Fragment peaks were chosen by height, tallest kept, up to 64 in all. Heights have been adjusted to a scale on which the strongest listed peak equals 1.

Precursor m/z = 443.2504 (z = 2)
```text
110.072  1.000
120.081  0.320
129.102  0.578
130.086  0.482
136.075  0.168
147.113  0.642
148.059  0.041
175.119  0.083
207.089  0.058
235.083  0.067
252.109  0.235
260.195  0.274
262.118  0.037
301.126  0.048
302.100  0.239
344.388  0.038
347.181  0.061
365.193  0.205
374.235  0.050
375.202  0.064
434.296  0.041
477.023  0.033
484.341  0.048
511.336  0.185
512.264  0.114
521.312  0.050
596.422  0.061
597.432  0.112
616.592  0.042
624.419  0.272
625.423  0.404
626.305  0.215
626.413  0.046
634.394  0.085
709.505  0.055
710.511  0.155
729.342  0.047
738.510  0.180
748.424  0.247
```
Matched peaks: 147.113 y1, 260.195 y2, 374.235 y3, 521.312 y4, 634.394 y5, 748.424 y6, 252.109 b2, 365.193 b3, 512.264 b4, 626.305 b5, 129.102 y1-H2O, 130.086 y1-NH3, 235.083 b2-NH3, 347.181 b3-H2O, 262.118 internal-FN, 375.202 internal-NLF, 110.072 imm H, 120.081 imm F
Top candidate: HNLFNLK - confident
Modifications: none
Monoisotopic mass: 884.4868 Da
Bonds covered: 6 of 6
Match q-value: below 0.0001
Precursor neutral mass: 884.486 Da

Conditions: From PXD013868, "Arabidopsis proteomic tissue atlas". The origin of the sample is Arabidopsis thaliana. Enzyme used for proteolysis: trypsin. Spectra from Q Exactive HF, fragmentation method HCD.